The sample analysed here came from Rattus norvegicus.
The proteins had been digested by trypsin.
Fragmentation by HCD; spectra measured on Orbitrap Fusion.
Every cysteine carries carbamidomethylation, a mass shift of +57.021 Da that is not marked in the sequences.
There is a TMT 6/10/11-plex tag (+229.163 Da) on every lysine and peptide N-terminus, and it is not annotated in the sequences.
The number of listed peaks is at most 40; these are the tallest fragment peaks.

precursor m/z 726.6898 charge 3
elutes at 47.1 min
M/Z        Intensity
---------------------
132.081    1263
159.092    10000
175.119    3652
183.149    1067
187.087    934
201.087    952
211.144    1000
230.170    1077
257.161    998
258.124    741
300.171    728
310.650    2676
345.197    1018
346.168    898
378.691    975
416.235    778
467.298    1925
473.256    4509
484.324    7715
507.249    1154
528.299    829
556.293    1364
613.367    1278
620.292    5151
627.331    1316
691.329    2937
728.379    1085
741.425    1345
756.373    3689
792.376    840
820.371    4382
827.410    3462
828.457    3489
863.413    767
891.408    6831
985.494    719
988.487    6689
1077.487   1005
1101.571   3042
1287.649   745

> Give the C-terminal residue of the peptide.
R, arginine.

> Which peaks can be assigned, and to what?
{"175.119": "y1", "484.324": "y4", "613.367": "y5", "741.425": "y6", "828.457": "y7", "988.487": "y8", "1101.571": "y9", "1287.649": "y10", "345.197": "b1", "416.235": "b2", "473.256": "b3", "620.292": "b4", "691.329": "b5", "820.371": "b6", "891.408": "b7", "1077.487": "b8", "257.161": "y2-NH3", "467.298": "y4-NH3", "556.293": "b4-CH4SO", "627.331": "b5-CH4SO", "756.373": "b6-CH4SO", "827.410": "b7-CH4SO", "792.376": "a6", "863.413": "a7", "183.149": "internal-PL-CO", "201.087": "internal-AE", "211.144": "internal-PL", "258.124": "internal-AW", "300.171": "internal-WL", "159.092": "immonium W", "230.170": "intact tag"}

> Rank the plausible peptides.
DAGM[Oxidation]AEAWLCSQEPLVR - very high